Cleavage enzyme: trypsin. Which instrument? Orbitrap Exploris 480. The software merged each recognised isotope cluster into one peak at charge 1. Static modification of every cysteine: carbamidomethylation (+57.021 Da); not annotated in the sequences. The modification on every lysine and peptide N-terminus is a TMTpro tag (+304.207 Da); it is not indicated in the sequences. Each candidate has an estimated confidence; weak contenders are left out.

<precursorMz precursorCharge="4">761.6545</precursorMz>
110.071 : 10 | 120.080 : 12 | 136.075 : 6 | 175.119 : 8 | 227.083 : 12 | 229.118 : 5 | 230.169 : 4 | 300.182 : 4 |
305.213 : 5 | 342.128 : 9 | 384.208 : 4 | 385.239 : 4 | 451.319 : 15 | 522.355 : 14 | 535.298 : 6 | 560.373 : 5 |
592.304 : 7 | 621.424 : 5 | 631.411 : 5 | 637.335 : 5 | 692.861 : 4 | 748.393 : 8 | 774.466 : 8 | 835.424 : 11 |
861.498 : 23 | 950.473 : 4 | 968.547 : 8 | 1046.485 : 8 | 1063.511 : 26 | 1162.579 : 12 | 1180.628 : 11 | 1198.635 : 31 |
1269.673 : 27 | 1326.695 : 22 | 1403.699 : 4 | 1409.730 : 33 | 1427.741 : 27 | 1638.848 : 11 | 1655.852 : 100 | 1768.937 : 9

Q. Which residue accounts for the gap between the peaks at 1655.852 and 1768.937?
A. The peaks are 113.085 apart, matching leucine or isoleucine (L/I) with residue mass 113.084.

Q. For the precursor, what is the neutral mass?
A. 3042.589 Da, which is the difference m/z − 1.00728 multiplied by 4.

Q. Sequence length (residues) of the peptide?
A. Length: 27 residues.

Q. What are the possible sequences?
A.
  AAIAHAETEAGTIDILVNNSGVSTTQR: near certain, 99%

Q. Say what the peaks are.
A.
b14	1655.852
b12-H2O	1409.730
b9	1198.635
b10	1269.673
b12	1427.741
y10	1063.511
b11	1326.695
y11	1162.579
y8	835.424
b9-H2O	1180.628
imm H	110.071
b15	1768.937
y10-NH3	1046.485
b7	968.547
y7	748.393
y1	175.119
y5	592.304
b8(2+)	535.298
b4	631.411
int ID	229.118
b3	560.373
tag ion	305.213

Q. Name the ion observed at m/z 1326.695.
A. Ion: b11. m/z: 1326.695. Corresponds to the first 11 residues (AAIAHAETEAG), charge 1+.

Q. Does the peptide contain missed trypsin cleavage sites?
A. Missed cleavages: none.